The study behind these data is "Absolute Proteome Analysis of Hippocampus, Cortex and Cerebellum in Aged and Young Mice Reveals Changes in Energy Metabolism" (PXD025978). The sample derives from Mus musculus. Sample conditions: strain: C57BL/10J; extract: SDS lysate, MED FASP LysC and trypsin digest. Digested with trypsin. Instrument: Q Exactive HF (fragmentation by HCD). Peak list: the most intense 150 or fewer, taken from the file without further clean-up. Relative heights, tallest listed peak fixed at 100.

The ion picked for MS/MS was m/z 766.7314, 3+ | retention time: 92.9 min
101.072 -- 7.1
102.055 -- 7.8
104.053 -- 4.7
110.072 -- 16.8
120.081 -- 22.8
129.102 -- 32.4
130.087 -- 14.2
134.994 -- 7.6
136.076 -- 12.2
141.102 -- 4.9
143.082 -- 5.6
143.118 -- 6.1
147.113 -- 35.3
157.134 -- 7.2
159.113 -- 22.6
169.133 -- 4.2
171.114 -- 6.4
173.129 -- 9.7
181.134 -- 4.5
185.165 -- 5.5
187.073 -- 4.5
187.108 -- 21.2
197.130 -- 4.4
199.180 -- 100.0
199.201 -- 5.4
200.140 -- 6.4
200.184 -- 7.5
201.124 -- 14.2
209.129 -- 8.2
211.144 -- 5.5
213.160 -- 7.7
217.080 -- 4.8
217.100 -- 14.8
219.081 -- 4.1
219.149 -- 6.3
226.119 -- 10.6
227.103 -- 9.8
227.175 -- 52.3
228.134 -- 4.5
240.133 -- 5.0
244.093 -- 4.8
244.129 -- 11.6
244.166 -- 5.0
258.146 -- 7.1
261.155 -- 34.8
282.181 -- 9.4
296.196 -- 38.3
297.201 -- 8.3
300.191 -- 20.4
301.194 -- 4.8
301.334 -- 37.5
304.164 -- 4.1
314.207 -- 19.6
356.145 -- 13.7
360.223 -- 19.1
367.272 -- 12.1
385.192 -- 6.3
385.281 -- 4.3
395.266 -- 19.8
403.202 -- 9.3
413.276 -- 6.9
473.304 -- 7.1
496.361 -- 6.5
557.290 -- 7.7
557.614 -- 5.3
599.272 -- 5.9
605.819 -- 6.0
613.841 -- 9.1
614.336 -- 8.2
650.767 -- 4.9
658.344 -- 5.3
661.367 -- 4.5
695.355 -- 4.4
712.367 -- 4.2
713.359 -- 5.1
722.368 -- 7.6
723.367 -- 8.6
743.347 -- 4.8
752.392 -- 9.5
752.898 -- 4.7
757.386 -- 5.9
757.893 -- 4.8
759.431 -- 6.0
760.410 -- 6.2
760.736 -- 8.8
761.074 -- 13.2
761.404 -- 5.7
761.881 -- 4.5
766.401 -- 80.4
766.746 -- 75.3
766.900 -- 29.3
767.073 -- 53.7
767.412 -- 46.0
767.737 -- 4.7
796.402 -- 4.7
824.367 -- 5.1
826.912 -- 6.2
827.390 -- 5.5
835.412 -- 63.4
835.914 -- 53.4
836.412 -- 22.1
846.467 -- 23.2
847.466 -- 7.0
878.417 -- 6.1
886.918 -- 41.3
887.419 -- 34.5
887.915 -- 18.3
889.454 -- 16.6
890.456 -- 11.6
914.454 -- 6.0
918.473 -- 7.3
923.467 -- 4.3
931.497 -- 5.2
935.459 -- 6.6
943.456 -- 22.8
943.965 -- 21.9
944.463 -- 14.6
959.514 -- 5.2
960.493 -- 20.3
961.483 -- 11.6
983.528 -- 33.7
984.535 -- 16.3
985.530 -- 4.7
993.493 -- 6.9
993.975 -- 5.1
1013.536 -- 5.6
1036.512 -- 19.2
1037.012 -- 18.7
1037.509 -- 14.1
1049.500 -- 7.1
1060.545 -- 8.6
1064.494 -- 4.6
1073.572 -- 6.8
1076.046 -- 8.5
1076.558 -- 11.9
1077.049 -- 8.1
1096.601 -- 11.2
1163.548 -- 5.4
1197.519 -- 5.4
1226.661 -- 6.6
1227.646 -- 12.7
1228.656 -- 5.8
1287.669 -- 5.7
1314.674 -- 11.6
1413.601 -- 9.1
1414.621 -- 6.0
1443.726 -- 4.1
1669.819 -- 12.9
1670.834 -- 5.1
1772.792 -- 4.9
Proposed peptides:
1. LLSVLCPEESMIHSSAQIVNK (prob. 99%)
Monoisotopic mass: 2297.1759 Da
Precursor mass error: -1.6 ppm
Backbone bonds with an ion: 16 of 20
Order not fixed by the main ion series: P7-E8, S15-Q17
Peak labels: 147.11 (y1), 261.16 (y2), 360.22 (y3), 473.30 (y4), 759.43 (y7), 846.47 (y8), 983.53 (y9), 1096.60 (y10), 1227.65 (y11), 1314.67 (y12), 1443.73 (y13), 722.37 (y13++), 1669.82 (y15), 835.41 (y15++), 886.92 (y16++), 943.46 (y17++), 1036.51 (y19++), 227.18 (b2), 314.21 (b3), 413.28 (b4), 129.10 (y1-H2O), 130.09 (y1-NH3), 244.13 (y2-NH3), 605.82 (y11-NH3++), 713.36 (y13-H2O++), 826.91 (y15-NH3++), 878.42 (y16-NH3++), 296.20 (b3-H2O), 395.27 (b4-H2O), 961.48 (b18-NH3++), 199.18 (a2), 385.28 (a4), 159.11 (SV-CO internal), 173.13 (LS-CO internal), 185.17 (VL-CO internal), 187.11 (SV internal), 201.12 (LS internal), 213.16 (VL internal), 217.08 (ES internal), 217.10 (LC internal), 219.08 (SM internal), 227.10 (PE internal), 282.18 (LSV-H2O internal), 300.19 (LSV internal), 356.15 (PEE internal), 403.20 (SVLC internal), 101.07 (Q immonium), 102.06 (E immonium), 104.05 (M immonium), 110.07 (H immonium), 200.18 (a2 M+1), 297.20 (b3-H2O M+1), 301.19 (LSV internal M+1), 835.91 (y15++ M+1), 836.41 (y15++ M+2), 847.47 (y8 M+1), 887.42 (y16++ M+1), 887.92 (y16++ M+2), 943.97 (y17++ M+1), 944.46 (y17++ M+2), 984.54 (y9 M+1), 985.53 (y9 M+2), 1037.01 (y19++ M+1), 1037.51 (y19++ M+2), 1228.66 (y11 M+1), 1670.83 (y15 M+1)